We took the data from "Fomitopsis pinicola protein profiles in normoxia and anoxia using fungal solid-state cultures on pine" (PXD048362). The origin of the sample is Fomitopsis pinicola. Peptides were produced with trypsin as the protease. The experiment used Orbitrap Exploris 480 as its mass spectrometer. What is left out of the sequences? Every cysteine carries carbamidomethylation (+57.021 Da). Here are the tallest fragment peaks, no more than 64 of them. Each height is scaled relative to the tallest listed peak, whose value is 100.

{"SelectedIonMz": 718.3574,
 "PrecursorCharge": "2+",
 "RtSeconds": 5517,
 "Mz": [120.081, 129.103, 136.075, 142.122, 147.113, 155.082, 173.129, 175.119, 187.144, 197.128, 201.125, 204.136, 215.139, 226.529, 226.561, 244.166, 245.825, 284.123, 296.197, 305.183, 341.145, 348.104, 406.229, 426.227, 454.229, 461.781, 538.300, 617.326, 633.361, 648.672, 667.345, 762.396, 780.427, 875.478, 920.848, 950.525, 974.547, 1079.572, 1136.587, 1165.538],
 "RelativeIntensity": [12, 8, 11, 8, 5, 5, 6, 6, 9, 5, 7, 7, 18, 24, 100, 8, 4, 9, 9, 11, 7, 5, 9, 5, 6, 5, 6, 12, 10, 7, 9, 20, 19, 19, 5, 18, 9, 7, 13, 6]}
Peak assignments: y6 (780.43); y8 (950.53); y10 (1136.59); y11(2+) (617.33); immonium Y (136.08); y5 (667.35); internal-PGE (284.12); y9 (1079.57); internal-PGEG (341.15); internal-PGEGI (454.23); y4 (538.30); y1 (175.12)
Call: DSPGEGILEYLSR [99%]
Modifications: none
Chemical formula: C62H98N16O23
Monoisotopic mass: 1434.6991 Da
Precursor mass error: +0.8 ppm
Backbone bonds with an ion: 8 of 12
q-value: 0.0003
From protein: RRM domain-containing protein (FOMPIDRAFT_1031130, S8E2L3)
Precursor neutral mass: 1434.700 Da